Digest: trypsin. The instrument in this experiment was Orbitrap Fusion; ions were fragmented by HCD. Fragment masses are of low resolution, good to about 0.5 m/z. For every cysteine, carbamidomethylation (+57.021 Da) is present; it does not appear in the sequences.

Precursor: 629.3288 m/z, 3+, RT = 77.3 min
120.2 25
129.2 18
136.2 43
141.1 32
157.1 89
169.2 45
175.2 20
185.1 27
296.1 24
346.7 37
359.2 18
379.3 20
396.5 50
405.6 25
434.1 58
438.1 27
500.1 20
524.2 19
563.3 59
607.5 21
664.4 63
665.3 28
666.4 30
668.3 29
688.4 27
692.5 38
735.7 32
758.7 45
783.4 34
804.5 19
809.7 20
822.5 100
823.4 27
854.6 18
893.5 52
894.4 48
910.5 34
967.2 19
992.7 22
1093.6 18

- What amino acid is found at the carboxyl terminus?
  Arginine (R).

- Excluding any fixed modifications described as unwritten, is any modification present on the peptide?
  No reportable modification.

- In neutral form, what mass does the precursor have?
  Mass (neutral) 1884.965 Da, computed as (m/z − 1.00728) × 3.

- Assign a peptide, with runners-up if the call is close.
  ALPAPITETVASATEGAMR - 99%

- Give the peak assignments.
  y1 +R: 175.2
y4 +GAM: 434.1
y5 +E: 563.3
y7 +AT: 735.7
y8 +S: 822.5
y9 +A: 893.5
y10 +V: 992.7
y11 +T: 1093.6
b2 +AL: 185.1
y3-H2O: 359.2
y8-H2O: 804.5
a2 or y1-H2O: 157.1
y6 or b7: 664.4
y8 M+1: 823.4

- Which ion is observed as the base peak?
  Assignment for m/z 822.5: y8, i.e. the last 8 residues (SATEGAMR), charge 1+.

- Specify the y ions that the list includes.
  y1, y4, y5, y7, y8, y9, y10 and y11.